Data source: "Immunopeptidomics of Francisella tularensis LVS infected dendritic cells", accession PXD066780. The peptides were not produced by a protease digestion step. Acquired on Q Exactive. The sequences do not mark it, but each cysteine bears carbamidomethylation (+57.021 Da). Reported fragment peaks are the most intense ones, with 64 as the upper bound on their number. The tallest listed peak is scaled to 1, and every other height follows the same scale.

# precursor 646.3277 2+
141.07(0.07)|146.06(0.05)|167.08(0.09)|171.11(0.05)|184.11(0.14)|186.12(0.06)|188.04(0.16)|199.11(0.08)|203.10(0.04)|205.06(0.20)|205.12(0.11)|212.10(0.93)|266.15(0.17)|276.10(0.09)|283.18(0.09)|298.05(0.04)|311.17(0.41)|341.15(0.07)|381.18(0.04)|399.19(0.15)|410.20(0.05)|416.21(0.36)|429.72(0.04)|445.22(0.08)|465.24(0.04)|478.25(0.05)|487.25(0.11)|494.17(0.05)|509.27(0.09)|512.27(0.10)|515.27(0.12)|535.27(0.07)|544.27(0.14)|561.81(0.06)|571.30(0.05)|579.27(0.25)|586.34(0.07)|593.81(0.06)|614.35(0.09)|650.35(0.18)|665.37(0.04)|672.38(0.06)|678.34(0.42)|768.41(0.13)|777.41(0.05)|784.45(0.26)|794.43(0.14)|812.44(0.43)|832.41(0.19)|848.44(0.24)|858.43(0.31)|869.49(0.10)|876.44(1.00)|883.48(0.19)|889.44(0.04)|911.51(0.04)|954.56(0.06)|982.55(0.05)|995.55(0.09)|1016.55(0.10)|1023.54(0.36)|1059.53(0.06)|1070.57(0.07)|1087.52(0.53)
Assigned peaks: y2 +VS (205.12), y4 +PN (416.21), y8 (869.49), y9 +F (1016.55), b2 +GM(ox) (205.06), b3 +A (276.10), b5 +FR (579.27), b6 +V (678.34), b8 +PT (876.44), b9²⁺ +P (487.25), b10²⁺ +N (544.27), b11²⁺ +V (593.81), y4-NH3 (399.19), y10-NH3 (1070.57), b2-CH4SO (141.07), b3-CH4SO (212.10), b5-CH4SO (515.27), b8-CH4SO (812.44), b8-H2O (858.43), b8-H2O²⁺ (429.72), b9-H2O²⁺ (478.25), b10-CH4SO (1023.54), b10-H2O²⁺ (535.27), a6 (650.35), a8 (848.44), int. PT-CO (171.11), int. PT (199.11), int. PNV (311.17), int. PTPN (410.20), int. PTPNV (509.27)
Candidate: GM(ox)AFRVPTPNVS (confidence 99%)
Molecular formula: C56H90N16O17S | Mass error: +1.4 ppm | Bonds covered: 9 of 11 | Measured neutral mass: 1290.641 Da | Order taken from the database: G1-M2, P7-T8